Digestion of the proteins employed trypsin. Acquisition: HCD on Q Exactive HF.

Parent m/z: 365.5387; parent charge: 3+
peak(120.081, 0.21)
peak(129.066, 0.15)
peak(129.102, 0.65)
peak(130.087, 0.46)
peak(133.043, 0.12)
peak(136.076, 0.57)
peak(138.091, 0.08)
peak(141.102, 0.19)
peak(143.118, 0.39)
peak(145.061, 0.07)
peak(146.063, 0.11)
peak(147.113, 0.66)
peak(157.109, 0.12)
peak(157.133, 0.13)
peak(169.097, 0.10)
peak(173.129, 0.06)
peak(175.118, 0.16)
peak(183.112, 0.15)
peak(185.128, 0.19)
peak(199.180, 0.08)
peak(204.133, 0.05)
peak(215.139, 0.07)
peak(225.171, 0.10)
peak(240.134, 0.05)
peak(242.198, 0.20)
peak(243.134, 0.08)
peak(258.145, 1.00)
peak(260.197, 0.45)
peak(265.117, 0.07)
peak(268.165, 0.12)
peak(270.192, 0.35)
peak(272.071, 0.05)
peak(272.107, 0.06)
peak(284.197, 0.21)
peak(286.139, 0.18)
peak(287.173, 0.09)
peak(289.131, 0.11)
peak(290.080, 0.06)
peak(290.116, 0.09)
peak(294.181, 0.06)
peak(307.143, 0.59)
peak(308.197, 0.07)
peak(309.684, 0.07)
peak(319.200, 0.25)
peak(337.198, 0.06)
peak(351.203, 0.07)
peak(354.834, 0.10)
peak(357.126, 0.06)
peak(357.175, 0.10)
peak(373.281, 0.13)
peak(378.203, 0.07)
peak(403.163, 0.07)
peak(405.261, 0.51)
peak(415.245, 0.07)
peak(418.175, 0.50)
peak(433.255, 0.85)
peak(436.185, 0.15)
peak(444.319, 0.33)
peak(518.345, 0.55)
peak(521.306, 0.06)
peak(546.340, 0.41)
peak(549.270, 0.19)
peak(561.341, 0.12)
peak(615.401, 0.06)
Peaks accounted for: 147.113 = y_1 +K | 307.143 = y_2 +C(+57.02) | 436.185 = y_3 +E | 549.270 = y_4 +L | 270.192 = b_2 +RI | 433.255 = b_3 +Y | 546.340 = b_4 +L | 129.102 = y_1-H2O | 130.087 = y_1-NH3 | 289.131 = y_2-H2O | 290.116 = y_2-NH3 | 418.175 = y_3-H2O | 415.245 = b_3-H2O | 242.198 = a_2 | 405.261 = a_3 | 518.345 = a_4 | 215.139 = int(LE-CO) | 243.134 = int(LE) | 272.071 = int(EC(+57.02)-H2O) | 290.080 = int(EC(+57.02)) | 403.163 = int(LEC(+57.02)) | 133.043 = immonium C(cam) | 136.076 = immonium Y
Putative IDs:
#1 RIYLLEC(+57.02)K | confident
Chemical formula: C49H83N13O13S
Intensity explained: 54%
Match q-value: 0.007